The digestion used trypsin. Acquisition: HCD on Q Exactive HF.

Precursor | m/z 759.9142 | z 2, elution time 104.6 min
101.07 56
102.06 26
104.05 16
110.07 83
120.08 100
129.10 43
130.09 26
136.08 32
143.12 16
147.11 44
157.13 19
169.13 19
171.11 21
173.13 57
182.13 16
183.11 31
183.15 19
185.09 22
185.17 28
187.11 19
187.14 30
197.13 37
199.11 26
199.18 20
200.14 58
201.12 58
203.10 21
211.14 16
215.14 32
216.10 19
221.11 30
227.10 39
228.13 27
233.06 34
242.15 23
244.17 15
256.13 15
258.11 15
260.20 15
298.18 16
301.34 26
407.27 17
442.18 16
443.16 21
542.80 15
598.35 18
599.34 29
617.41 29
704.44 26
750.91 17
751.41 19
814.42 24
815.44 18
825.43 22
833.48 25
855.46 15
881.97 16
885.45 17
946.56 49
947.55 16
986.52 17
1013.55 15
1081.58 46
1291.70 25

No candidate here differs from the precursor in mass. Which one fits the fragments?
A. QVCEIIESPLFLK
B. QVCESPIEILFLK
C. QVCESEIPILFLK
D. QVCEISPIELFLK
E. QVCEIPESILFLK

QVCEIIESPLFLK, candidate A. Count of matched b and y ions: 9 for A, 5 for B, 5 for C, 6 for D and 6 for E.

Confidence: secure
Fragment ions: 101.07 (a_1), 102.06 (imm(E)), 120.08 (imm(F)), 129.10 (y_1-H2O), 130.09 (y_1-NH3), 147.11 (y_1), 200.14 (a_2), 228.13 (b_2), 260.20 (y_2), 298.18 (int(SPL)), 407.27 (y_3), 442.18 (b_4-H2O), 443.16 (b_4-NH3), 617.41 (y_5), 704.44 (y_6), 750.91 (precursor-H2O++), 751.41 (precursor-NH3++), 833.48 (y_7), 946.56 (y_8), 1291.70 (y_11)